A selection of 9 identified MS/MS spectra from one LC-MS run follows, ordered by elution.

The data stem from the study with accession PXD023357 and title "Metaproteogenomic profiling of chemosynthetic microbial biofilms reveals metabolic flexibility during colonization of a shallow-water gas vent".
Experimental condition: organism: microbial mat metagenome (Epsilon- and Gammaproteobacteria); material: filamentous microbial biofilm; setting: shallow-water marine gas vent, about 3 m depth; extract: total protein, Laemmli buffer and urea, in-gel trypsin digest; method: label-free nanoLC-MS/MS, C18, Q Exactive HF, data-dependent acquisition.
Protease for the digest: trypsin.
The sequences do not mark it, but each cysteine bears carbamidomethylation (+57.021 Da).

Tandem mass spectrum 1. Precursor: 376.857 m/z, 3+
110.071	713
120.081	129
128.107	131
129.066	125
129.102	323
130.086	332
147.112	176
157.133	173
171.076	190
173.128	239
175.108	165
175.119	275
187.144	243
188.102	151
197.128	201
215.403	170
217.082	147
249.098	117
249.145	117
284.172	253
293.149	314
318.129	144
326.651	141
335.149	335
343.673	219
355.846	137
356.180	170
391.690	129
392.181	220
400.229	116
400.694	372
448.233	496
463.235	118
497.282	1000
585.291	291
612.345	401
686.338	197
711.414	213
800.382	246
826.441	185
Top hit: NTINTHICR
Match probability: 99%
Modifications: only the fixed ones
Backbone bonds with an ion: 6 of 8
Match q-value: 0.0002
Stretches of unproven order: N1-I3
Annotation: 110.07 -> imm(H); 448.23 -> y(3); 400.69 -> y(6) 2+; 335.15 -> y(2); 293.15 -> y(4) 2+; 585.29 -> y(4); 175.12 -> y(1); 800.38 -> y(6); 392.18 -> y(6)-NH3 2+; 343.67 -> y(5) 2+; 686.34 -> y(5); 188.10 -> a(2); 391.69 -> y(6)-H2O 2+

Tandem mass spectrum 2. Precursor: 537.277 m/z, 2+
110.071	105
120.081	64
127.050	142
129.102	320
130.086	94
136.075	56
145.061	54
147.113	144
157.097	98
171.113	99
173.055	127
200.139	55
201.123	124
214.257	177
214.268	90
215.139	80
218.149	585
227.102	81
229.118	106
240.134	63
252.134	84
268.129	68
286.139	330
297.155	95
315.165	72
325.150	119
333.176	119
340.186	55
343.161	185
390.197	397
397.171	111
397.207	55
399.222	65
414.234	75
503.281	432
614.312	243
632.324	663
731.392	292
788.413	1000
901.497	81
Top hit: GDLGVEIGDAK
Match probability: 99%
Modifications: none
Backbone bonds with an ion: 9 of 10
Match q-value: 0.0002
Stretches of unproven order: G1-D2
Annotation: 788.41 -> y(8); 632.32 -> y(6); 218.15 -> y(2); 503.28 -> y(5); 390.20 -> y(4); 286.14 -> b(3); 129.10 -> y(1)-H2O; 731.39 -> y(7); 614.31 -> y(6)-H2O; 343.16 -> b(4); 147.11 -> y(1); 173.06 -> b(2); 201.12 -> y(2)-NH3; 325.15 -> b(4)-H2O; 333.18 -> y(3); 229.12 -> internal DL; 171.11 -> internal LG; 157.10 -> internal GV; 130.09 -> y(1)-NH3; 901.50 -> y(9); 315.17 -> y(3)-H2O; 268.13 -> b(3)-H2O; 399.22 -> internal LGVE; 200.14 -> y(2)-H2O; 145.06 -> a(2)

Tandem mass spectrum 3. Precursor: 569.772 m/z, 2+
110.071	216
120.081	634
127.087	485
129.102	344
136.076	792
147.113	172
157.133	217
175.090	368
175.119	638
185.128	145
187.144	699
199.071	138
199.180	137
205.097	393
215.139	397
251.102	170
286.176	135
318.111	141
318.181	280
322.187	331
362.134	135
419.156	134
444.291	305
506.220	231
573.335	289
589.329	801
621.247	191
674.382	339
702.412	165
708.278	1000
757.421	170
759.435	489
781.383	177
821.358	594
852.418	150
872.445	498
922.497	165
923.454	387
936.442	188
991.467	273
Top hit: FGLLSDESDR
Match probability: 99%
Modifications: none
Backbone bonds with an ion: 7 of 9
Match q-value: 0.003
Stretches of unproven order: E7-D9
Annotation: 708.28 -> y(6); 175.12 -> y(1); 120.08 -> imm(F); 821.36 -> y(7); 205.10 -> b(2); 318.18 -> b(3); 991.47 -> y(9); 506.22 -> y(4); 621.25 -> y(5)

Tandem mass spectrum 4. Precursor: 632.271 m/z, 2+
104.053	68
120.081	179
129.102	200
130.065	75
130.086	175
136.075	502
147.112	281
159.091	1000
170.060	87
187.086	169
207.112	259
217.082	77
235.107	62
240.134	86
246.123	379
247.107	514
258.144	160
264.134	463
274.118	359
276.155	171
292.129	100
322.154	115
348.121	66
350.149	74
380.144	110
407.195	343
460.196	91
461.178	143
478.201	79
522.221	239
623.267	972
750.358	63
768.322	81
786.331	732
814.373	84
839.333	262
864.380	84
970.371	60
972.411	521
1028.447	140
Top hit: QYWYTDMEK
Match probability: 99%
Modifications: none
Backbone bonds with an ion: 7 of 8
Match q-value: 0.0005
Stretches of unproven order: Q1-Y2
Annotation: 159.09 -> imm(W); 623.27 -> y(5); 786.33 -> y(6); 972.41 -> y(7); 136.08 -> imm(Y); 264.13 -> a(2); 274.12 -> b(2)-H2O; 407.20 -> y(3); 147.11 -> y(1); 839.33 -> b(6)-H2O; 522.22 -> y(4); 129.10 -> y(1)-H2O; 130.09 -> y(1)-NH3; 276.16 -> y(2); 258.14 -> y(2)-H2O; 461.18 -> b(3)-NH3; 322.15 -> internal YW-CO; 380.14 -> internal YTD; 292.13 -> b(2); 460.20 -> b(3)-H2O; 768.32 -> y(6)-H2O; 217.08 -> internal TD; 350.15 -> internal YW; 104.05 -> imm(M); 348.12 -> internal TDM; 970.37 -> b(7)-H2O

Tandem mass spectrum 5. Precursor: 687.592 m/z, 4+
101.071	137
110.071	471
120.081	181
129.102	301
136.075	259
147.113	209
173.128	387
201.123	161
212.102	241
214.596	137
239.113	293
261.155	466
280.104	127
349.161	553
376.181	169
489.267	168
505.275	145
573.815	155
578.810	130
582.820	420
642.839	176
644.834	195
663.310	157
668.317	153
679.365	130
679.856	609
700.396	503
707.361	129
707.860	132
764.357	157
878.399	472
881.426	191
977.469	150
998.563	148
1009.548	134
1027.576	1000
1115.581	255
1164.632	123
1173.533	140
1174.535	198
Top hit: THFKPTPSIFQEQNTINTANEAMK
Match probability: 90%
Modifications: none
Backbone bonds with an ion: 9 of 23
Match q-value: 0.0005
Stretches of unproven order: T1-H2, F3-I9, Q13-I16, A19-M23
Annotation: 878.40 -> y(8); 110.07 -> imm(H); 129.10 -> y(1)-H2O; 239.11 -> b(2); 147.11 -> y(1); 120.08 -> imm(F); 642.84 -> b(11) 2+; 663.31 -> y(6); 764.36 -> y(7); 505.28 -> b(9) 2+; 101.07 -> imm(Q); 1009.55 -> b(9); 707.86 -> b(12) 2+ iso1; 578.81 -> b(10) 2+; 707.36 -> b(12) 2+

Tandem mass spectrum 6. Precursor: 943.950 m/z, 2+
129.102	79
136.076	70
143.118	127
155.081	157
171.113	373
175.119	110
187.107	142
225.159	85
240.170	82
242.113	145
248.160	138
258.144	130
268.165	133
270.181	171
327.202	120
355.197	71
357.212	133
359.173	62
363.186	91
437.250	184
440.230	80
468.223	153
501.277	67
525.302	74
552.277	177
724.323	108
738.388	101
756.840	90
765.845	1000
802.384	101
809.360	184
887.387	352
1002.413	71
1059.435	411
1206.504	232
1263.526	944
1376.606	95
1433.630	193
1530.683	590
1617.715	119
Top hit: VAVSPGIGFGDYGDDYVR
Match probability: 99%
Modifications: none
Backbone bonds with an ion: 14 of 17
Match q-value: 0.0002
Stretches of unproven order: V1-A2, G13-D14, Y16-V17
Annotation: 765.85 -> y(14) 2+; 1263.53 -> y(11); 1530.68 -> y(14); 1059.44 -> y(9); 171.11 -> b(2); 887.39 -> y(7); 1206.50 -> y(10); 1433.63 -> y(13); 809.36 -> y(15) 2+; 437.25 -> y(3); 552.28 -> y(4); 270.18 -> b(3); 155.08 -> internal PG; 242.11 -> internal SPG; 187.11 -> internal VS; 268.17 -> internal PGI; 357.21 -> b(4); 258.14 -> internal AVS; 143.12 -> a(2); 1617.72 -> y(15); 175.12 -> y(1); 724.32 -> y(6); 1376.61 -> y(12); 756.84 -> y(14)-H2O 2+; 355.20 -> internal AVSP; 1002.41 -> y(8); 136.08 -> imm(Y)

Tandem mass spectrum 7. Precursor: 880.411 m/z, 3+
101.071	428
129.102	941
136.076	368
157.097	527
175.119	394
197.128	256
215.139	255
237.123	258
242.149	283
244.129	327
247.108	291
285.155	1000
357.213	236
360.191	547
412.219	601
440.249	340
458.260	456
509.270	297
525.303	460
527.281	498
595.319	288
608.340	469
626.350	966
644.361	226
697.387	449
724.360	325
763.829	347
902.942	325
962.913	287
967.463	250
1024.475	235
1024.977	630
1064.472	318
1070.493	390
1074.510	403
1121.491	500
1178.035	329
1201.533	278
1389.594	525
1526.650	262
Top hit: GVQLNSVQWTHGMMSCVEYTGVR
Match probability: 99%
Modifications: only the fixed ones
Backbone bonds with an ion: 12 of 22
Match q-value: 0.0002
Stretches of unproven order: G1-V2, S6-T10, G12-M13, S15-C16, Y19-V22
Annotation: 285.16 -> b(3); 129.10 -> a(2); 412.22 -> y(7) 2+; 157.10 -> b(2); 1389.59 -> y(12); 1121.49 -> y(19) 2+; 101.07 -> imm(Q); 175.12 -> y(1); 1070.49 -> y(9); 136.08 -> imm(Y); 763.83 -> y(13) 2+; 1178.04 -> y(20) 2+; 724.36 -> y(6); 1064.47 -> y(18) 2+; 595.32 -> y(5); 962.91 -> y(16)-NH3 2+; 242.15 -> internal QL; 1201.53 -> y(10); 1526.65 -> y(13)

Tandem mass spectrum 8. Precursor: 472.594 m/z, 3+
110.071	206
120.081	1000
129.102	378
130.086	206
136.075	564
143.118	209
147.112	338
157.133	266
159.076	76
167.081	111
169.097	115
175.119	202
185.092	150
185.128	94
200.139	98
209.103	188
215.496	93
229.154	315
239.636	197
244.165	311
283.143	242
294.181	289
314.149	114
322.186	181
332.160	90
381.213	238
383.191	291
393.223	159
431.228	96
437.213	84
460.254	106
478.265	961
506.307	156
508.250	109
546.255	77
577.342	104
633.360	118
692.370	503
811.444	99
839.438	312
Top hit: AIAHLADFVPSFK
Match probability: 99%
Modifications: none
Backbone bonds with an ion: 10 of 12
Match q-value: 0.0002
Stretches of unproven order: A1-I2, A3-H4
Annotation: 120.08 -> imm(F); 478.27 -> y(4); 692.37 -> b(7); 129.10 -> y(1)-H2O; 147.11 -> y(1); 839.44 -> b(8); 294.18 -> y(2); 157.13 -> a(2); 381.21 -> y(3); 110.07 -> imm(H); 130.09 -> y(1)-NH3; 239.64 -> y(4) 2+; 209.10 -> internal AH; 322.19 -> internal IAH; 393.22 -> b(4); 506.31 -> b(5); 185.09 -> internal PS; 314.15 -> internal PSF-H2O; 167.08 -> internal PS-H2O; 460.25 -> y(4)-H2O; 577.34 -> b(6); 811.44 -> a(8); 431.23 -> internal FVPS; 185.13 -> b(2); 332.16 -> internal PSF; 437.21 -> internal HLAD

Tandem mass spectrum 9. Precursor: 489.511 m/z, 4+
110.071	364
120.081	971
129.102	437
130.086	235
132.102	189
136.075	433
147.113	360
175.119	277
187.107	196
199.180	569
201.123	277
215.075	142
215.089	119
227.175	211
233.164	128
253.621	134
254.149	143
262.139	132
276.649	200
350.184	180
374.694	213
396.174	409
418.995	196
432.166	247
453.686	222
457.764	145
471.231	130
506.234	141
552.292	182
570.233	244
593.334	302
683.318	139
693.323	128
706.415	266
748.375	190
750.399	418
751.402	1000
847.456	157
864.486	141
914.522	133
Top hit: M(ox)GHIDLATSVAHIWFLK
Match probability: 90%
Modifications: oxidation on M1
Backbone bonds with an ion: 4 of 16
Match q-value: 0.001
Stretches of unproven order: M1-D5, A7-V10, A11-L16
Annotation: 120.08 -> imm(F); 129.10 -> y(1)-H2O; 110.07 -> imm(H); 147.11 -> y(1); 570.23 -> b(5); 130.09 -> y(1)-NH3; 457.76 -> y(7) 2+; 506.23 -> b(5)-CH4SO; 683.32 -> b(6); 914.52 -> y(7)